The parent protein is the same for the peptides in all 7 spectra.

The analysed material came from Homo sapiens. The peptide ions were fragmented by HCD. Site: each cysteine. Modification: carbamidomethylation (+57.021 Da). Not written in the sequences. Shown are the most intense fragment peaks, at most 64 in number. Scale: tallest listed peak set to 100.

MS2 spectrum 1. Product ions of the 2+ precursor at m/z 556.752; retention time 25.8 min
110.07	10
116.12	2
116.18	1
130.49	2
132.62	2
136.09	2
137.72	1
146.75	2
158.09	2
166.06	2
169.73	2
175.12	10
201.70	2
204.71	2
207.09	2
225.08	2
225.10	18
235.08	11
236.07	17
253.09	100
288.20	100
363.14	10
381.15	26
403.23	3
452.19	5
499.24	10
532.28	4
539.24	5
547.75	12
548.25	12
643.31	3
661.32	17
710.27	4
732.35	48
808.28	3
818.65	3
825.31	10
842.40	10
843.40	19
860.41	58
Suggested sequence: DHQAEEDLR
Certainty: high
Annotation: 110.07 immonium H, 158.09 y(1)-NH3, 175.12 y(1), 225.10 a(2), 235.08 b(2)-H2O, 253.09 b(2), 288.20 y(2), 363.14 b(3)-H2O, 381.15 b(3), 403.23 y(3), 452.19 b(4), 499.24 y(8)++, 532.28 y(4), 547.75 prec-H2O++, 548.25 prec-NH3++, 643.31 y(5)-H2O, 661.32 y(5), 710.27 b(6), 732.35 y(6), 808.28 b(7)-NH3, 825.31 b(7), 842.40 y(7)-H2O, 843.40 y(7)-NH3, 860.41 y(7)

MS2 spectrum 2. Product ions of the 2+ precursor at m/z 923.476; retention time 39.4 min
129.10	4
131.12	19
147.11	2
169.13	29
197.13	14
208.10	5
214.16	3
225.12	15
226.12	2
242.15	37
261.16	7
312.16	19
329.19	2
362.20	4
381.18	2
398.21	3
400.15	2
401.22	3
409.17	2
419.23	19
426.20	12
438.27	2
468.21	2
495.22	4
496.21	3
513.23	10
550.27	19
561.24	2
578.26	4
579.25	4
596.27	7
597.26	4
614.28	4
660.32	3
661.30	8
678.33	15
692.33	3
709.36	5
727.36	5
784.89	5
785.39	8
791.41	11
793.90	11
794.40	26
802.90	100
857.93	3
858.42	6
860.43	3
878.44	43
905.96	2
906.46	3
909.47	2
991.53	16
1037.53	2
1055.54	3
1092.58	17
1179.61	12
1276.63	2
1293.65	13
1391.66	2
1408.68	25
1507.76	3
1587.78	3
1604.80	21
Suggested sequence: LQPVDNSTISLQMGTNK
Certainty: high
Annotation: 129.10 y(1)-H2O, 147.11 y(1), 169.13 internal-PV-CO, 197.13 internal-PV, 214.16 a(2), 225.12 b(2)-NH3, 226.12 internal-QP, 242.15 b(2), 261.16 y(2), 312.16 internal-PVD, 329.19 internal-SLQ, 362.20 y(3), 401.22 y(4)-H2O, 419.23 y(4), 426.20 internal-PVDN, 438.27 b(4), 513.23 internal-PVDNS, 550.27 y(5), 614.28 internal-PVDNST, 660.32 y(6)-H2O, 661.30 y(6)-NH3, 678.33 y(6), 791.41 y(7), 793.90 y(15)-H2O++, 794.40 y(15)-NH3++, 802.90 y(15)++, 857.93 y(16)-H2O++, 858.42 y(16)-NH3++, 860.43 y(8)-H2O, 878.44 y(8), 991.53 y(9), 1037.53 b(10)-H2O, 1055.54 b(10), 1092.58 y(10), 1179.61 y(11), 1276.63 y(12)-NH3, 1293.65 y(12), 1391.66 y(13)-NH3, 1408.68 y(13), 1507.76 y(14), 1587.78 y(15)-NH3, 1604.80 y(15)

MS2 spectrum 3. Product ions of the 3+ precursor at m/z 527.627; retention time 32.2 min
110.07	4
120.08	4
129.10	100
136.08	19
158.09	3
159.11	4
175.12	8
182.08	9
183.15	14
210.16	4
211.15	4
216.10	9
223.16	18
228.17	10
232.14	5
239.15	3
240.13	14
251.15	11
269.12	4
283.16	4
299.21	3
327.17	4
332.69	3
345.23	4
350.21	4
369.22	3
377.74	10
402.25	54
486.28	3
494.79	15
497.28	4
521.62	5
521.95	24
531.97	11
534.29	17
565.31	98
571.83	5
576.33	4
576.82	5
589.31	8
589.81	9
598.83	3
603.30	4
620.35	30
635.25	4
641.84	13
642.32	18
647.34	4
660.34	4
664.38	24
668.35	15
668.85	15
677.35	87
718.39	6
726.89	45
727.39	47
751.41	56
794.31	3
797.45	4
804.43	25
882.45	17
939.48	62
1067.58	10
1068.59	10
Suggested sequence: KVASQKGMSVYGLGR
Certainty: high
Annotation: 136.08 immonium Y, 158.09 y(1)-NH3, 175.12 y(1), 210.16 b(2)-H2O, 211.15 b(2)-NH3, 216.10 internal-SQ, 228.17 b(2), 232.14 y(2), 283.16 y(5)++, 299.21 b(3), 332.69 y(6)++, 345.23 y(3), 350.21 b(7)++, 369.22 b(4)-NH3, 402.25 y(4), 497.28 b(5)-NH3, 521.62 prec-H2O+++, 521.95 prec-NH3+++, 534.29 y(10)++, 565.31 y(5), 589.31 y(11)-H2O++, 589.81 y(11)-NH3++, 641.84 y(12)++, 664.38 y(6), 668.35 y(13)-H2O++, 668.85 y(13)-NH3++, 677.35 y(13)++, 726.89 y(14)++, 727.39 y(14)++ isotope, 751.41 y(7), 882.45 y(8), 939.48 y(9), 1067.58 y(10), 1068.59 y(10) isotope

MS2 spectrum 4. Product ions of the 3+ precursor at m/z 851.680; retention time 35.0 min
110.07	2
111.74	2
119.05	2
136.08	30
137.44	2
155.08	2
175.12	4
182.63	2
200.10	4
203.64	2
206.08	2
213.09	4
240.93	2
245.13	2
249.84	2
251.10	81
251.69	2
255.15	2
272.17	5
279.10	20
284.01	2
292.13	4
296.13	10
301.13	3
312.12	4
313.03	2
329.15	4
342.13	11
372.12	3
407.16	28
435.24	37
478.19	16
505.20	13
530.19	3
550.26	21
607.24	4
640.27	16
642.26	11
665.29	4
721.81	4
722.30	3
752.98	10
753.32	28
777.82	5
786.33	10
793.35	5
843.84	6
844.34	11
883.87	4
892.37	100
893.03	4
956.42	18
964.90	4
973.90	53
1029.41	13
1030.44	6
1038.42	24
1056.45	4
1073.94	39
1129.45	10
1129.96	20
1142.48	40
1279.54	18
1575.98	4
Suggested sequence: DYQAEYPDEYHGEYQDDYPR
Certainty: high
Annotation: 110.07 immonium H, 136.08 immonium Y, 175.12 y(1), 200.10 internal-QA, 213.09 internal-PD, 251.10 a(2), 255.15 y(2)-NH3, 272.17 y(2), 279.10 b(2), 292.13 internal-YQ, 301.13 internal-YH, 329.15 internal-QAE, 342.13 internal-PDE, 407.16 b(3), 435.24 y(3), 478.19 b(4), 505.20 internal-EYPD, 550.26 y(4), 607.24 b(5), 640.27 y(10)++, 642.26 internal-PDEYH, 665.29 y(5), 721.81 y(11)++, 777.82 y(12)-NH3++, 786.33 y(12)++, 793.35 y(6), 843.84 y(13)++, 844.34 y(13)++ isotope, 883.87 y(14)-NH3++, 892.37 y(14)++, 956.42 y(7), 964.90 y(15)-H2O++, 973.90 y(15)++, 1029.41 y(16)-H2O++, 1038.42 y(16)++, 1073.94 y(17)++, 1129.45 y(18)-NH3++, 1129.96 y(18)-NH3++ isotope, 1142.48 y(9), 1279.54 y(10)

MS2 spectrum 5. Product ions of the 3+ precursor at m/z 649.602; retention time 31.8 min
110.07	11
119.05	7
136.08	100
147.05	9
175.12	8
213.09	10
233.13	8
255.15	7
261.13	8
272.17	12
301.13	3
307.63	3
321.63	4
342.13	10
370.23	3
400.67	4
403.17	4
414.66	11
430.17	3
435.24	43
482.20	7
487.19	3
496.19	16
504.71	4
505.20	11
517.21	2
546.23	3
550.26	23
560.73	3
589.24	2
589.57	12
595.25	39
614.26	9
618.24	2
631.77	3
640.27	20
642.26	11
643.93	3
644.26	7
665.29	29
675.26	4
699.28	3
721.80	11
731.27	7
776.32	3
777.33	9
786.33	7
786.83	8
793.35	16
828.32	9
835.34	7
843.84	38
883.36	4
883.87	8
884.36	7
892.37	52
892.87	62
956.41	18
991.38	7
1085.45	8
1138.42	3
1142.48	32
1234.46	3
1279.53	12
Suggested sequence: YPDEYHGEYQDDYPR
Certainty: high
Annotation: 110.07 immonium H, 136.08 immonium Y, 175.12 y(1), 213.09 internal-PD, 233.13 a(2), 255.15 y(2)-NH3, 261.13 b(2), 272.17 y(2), 301.13 internal-YH, 342.13 internal-PDE, 403.17 b(6)++, 430.17 internal-EYH, 435.24 y(3), 487.19 b(8)-H2O++, 496.19 b(8)++, 505.20 b(4), 550.26 y(4), 595.25 y(14)+++, 631.77 y(10)-NH3++, 640.27 y(10)++, 642.26 internal-PDEYH, 643.93 prec-NH3+++, 644.26 prec-NH3+++ isotope, 665.29 y(5), 699.28 b(11)++, 721.80 y(11)++, 776.32 y(6)-NH3, 777.33 y(12)-H2O++, 786.33 y(12)++, 786.83 y(12)++ isotope, 793.35 y(6), 835.34 y(13)-NH3++, 843.84 y(13)++, 883.36 y(14)-H2O++, 883.87 y(14)-NH3++, 892.37 y(14)++, 892.87 y(14)++ isotope, 956.41 y(7), 991.38 b(8), 1085.45 y(8), 1142.48 y(9), 1279.53 y(10)

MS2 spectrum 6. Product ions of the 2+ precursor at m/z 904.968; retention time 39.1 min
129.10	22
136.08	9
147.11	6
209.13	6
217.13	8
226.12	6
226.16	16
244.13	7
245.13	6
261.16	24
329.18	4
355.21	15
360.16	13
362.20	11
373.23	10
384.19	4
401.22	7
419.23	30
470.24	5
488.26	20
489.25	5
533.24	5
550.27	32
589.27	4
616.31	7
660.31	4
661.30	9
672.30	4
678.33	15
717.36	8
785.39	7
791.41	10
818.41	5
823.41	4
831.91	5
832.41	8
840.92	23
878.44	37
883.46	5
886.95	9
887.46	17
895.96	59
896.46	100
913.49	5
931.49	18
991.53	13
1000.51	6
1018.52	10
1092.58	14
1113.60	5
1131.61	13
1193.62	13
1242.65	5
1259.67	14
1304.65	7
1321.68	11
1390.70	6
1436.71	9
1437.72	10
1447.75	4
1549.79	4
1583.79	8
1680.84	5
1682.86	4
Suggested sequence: KPFDQTTISLQMGTNK
Certainty: high
Annotation: 129.10 y(1)-H2O, 147.11 y(1), 209.13 b(2)-NH3, 217.13 internal-PF-CO, 226.16 b(2), 244.13 y(2)-NH3, 245.13 internal-PF, 261.16 y(2), 329.18 internal-SLQ, 355.21 b(3)-H2O, 360.16 internal-PFD, 362.20 y(3), 373.23 b(3), 401.22 y(4)-H2O, 419.23 y(4), 470.24 b(4)-H2O, 533.24 y(5)-NH3, 550.27 y(5), 589.27 internal-PFDQT, 616.31 b(5), 660.31 y(6)-H2O, 661.30 y(6)-NH3, 678.33 y(6), 717.36 b(6), 791.41 y(7), 818.41 b(7), 823.41 b(15)-NH3++, 831.91 b(15)++, 832.41 y(15)-NH3++, 840.92 y(15)++, 878.44 y(8), 895.96 prec-H2O++, 896.46 prec-NH3++, 913.49 b(8)-H2O, 931.49 b(8), 991.53 y(9), 1000.51 b(9)-H2O, 1018.52 b(9), 1092.58 y(10), 1113.60 b(10)-H2O, 1131.61 b(10), 1193.62 y(11), 1242.65 b(11)-NH3, 1259.67 b(11), 1304.65 y(12)-NH3, 1321.68 y(12), 1390.70 b(12), 1436.71 y(13), 1437.72 y(13) isotope, 1583.79 y(14), 1680.84 y(15)

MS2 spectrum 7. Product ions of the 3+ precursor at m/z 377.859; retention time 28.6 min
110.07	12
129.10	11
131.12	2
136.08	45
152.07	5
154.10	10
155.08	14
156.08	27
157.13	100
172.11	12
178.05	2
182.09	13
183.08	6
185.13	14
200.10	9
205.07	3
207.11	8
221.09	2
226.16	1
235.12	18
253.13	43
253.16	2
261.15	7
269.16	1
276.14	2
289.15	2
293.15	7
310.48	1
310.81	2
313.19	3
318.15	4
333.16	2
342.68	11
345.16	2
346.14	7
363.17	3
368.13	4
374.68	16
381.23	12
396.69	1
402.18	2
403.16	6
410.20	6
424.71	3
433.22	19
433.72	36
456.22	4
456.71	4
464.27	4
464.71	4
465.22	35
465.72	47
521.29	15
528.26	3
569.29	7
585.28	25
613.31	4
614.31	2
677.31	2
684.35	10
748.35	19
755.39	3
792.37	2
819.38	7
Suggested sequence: AIQAYGM(+15.99)KPH
Certainty: high
Annotation: 110.07 immonium H, 136.08 immonium Y, 156.08 y(1), 157.13 a(2), 172.11 internal-QA-CO, 185.13 b(2), 200.10 internal-QA, 205.07 internal-GM(+15.99), 221.09 internal-YG, 226.16 internal-KP, 235.12 y(2)-H2O, 253.13 y(2), 261.15 y(5)-CH4SO++, 276.14 internal-M(+15.99)K, 293.15 y(5)++, 313.19 b(3), 333.16 internal-GM(+15.99)K, 342.68 y(6)-CH4SO++, 363.17 internal-QAY, 368.13 internal-YGM(+15.99), 374.68 y(6)++, 381.23 y(3), 410.20 y(7)++, 464.27 y(4)-CH4SO, 465.72 y(8)-NH3++, 521.29 y(5)-CH4SO, 528.26 y(4), 585.28 y(5), 684.35 y(6)-CH4SO, 748.35 y(6), 755.39 y(7)-CH4SO

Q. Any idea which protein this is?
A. Calponin-3 (CNN3, Q15417).

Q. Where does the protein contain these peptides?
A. DHQAEEDLR (25-33), AIQAYGMKPH (92-101), KPFDQTTISLQMGTNK (197-212), LQPVDNSTISLQMGTNK (235-251), KVASQKGMSVYGLGR (251-265), DYQAEYPDEYHGEYQDDYPR (299-318), YPDEYHGEYQDDYPR (304-318).

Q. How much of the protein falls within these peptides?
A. Coverage = 86/329 residues = 26%.